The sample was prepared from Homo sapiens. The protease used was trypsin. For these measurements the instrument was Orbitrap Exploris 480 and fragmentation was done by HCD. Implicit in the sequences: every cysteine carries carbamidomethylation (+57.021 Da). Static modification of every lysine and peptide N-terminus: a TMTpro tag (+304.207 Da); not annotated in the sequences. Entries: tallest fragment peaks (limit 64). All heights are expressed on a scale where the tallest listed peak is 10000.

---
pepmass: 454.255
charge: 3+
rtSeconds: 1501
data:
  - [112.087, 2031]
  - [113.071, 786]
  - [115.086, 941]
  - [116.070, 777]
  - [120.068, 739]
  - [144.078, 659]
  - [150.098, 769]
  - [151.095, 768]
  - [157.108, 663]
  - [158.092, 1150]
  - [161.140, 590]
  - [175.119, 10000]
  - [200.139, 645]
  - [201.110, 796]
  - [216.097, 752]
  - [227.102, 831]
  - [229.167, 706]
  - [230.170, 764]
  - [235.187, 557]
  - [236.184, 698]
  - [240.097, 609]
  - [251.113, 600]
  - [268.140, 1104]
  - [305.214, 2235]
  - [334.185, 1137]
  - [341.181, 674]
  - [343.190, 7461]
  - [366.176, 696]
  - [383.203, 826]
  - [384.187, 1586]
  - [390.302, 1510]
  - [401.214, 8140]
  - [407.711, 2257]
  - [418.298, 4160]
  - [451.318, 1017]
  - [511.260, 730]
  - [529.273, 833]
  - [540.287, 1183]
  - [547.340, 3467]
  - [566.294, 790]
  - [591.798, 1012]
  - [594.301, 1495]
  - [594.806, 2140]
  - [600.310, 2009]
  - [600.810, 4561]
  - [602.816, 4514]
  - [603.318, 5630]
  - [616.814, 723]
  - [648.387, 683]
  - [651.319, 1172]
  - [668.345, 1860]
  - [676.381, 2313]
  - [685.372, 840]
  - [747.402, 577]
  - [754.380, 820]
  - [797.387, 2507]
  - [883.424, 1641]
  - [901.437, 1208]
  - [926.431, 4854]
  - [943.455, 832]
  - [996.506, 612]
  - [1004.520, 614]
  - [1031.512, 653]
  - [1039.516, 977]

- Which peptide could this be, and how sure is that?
  - LEEQRPER (99%)

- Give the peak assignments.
  * 112.087 = immonium R-NH3
* 157.108 = y1-H2O
* 158.092 = y1-NH3
* 175.119 = y1
* 201.110 = y3 2+
* 227.102 = internal PE
* 305.214 = whole tag
* 334.185 = y5-H2O 2+
* 343.190 = y5 2+
* 383.203 = y3-H2O
* 384.187 = y3-NH3
* 390.302 = a1
* 401.214 = y3
* 407.711 = y6 2+
* 418.298 = b1
* 511.260 = internal EQRP
* 540.287 = y4-NH3
* 547.340 = b2
* 648.387 = a3
* 668.345 = y5-NH3
* 676.381 = b3
* 685.372 = y5
* 797.387 = y6-NH3
* 926.431 = y7-NH3
* 943.455 = y7

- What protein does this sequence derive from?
  Translationally-controlled tumor protein (TPT1, P13693), residues 103 to 110; it is shared, with other genes numbering 1.